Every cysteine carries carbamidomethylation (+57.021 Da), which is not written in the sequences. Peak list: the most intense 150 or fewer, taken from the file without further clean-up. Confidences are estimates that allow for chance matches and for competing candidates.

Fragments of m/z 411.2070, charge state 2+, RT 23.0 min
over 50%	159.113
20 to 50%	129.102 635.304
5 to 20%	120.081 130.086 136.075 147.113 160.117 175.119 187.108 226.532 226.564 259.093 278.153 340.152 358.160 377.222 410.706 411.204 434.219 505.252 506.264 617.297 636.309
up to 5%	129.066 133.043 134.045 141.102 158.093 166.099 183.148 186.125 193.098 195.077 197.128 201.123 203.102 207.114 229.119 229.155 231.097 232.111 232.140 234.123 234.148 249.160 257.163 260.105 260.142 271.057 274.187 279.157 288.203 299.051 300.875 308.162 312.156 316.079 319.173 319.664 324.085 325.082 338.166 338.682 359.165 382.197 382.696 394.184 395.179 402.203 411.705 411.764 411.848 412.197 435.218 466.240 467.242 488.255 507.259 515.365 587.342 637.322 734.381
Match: SVEEVMK - 99%
Modifications: none
Intensity explained: 62%
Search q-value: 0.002
Protein's organism: Fervidobacterium changbaicum
Measured neutral mass: 820.399 Da
Residues the ladder does not order: none
Assignments: y_1-H2O (129.102) | y_1-NH3 (130.086) | y_1 (147.113) | a_2 (159.113) | a_2 13C (160.117) | b_2 (187.108) | internal VE-CO (201.123) | internal VE (229.119) | internal EE-CO (231.097) | internal EE (259.093) | y_2-H2O (260.142) | y_2 (278.153) | y_2 13C (279.157) | internal VEE-H2O (340.152) | internal VEE (358.160) | internal VEE 13C (359.165) | y_3 (377.222) | precursor-H2O++ (402.203) | precursor++ (411.204) | precursor++ 13C (411.705) | y_4-H2O (488.255) | y_4 (506.264) | y_5-H2O (617.297) | y_5 (635.304) | y_5 13C (636.309) | y_6 (734.381)

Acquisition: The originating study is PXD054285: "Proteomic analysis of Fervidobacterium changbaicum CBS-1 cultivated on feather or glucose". The biological source of the sample is Fervidobacterium changbaicum. Experimental condition: strain: CBS-1; genome: CP026721. The protease used was trypsin. Instrument of acquisition: Orbitrap Exploris 480.